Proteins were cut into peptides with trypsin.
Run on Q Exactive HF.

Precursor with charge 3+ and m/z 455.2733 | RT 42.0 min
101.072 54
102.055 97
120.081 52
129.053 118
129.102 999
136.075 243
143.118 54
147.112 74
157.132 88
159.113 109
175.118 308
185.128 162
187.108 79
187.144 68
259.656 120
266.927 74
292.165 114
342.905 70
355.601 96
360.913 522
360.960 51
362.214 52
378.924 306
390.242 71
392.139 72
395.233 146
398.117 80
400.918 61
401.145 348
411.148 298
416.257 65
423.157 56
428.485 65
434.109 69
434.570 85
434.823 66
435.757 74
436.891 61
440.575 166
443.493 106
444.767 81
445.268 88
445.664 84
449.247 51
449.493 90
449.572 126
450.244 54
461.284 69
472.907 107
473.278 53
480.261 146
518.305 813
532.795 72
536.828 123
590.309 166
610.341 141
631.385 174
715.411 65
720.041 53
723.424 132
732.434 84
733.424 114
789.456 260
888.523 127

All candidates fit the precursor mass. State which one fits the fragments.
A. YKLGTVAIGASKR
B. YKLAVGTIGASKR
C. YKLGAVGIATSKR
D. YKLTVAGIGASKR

B.

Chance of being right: 0.99
Fragment annotation: 136.075: imm Y | 175.118: y1 | 259.656: y5++ | 292.165: b2 | 390.242: y3 | 395.233: y8++ | 400.918: y12+++ | 435.757: y9-H2O++ | 444.767: y9++ | 445.268: y9++ iso1 | 461.284: y4 | 518.305: y5 | 536.828: y11++ | 631.385: y6 | 715.411: b7-H2O | 732.434: y7 | 733.424: b7 | 789.456: y8 | 888.523: y9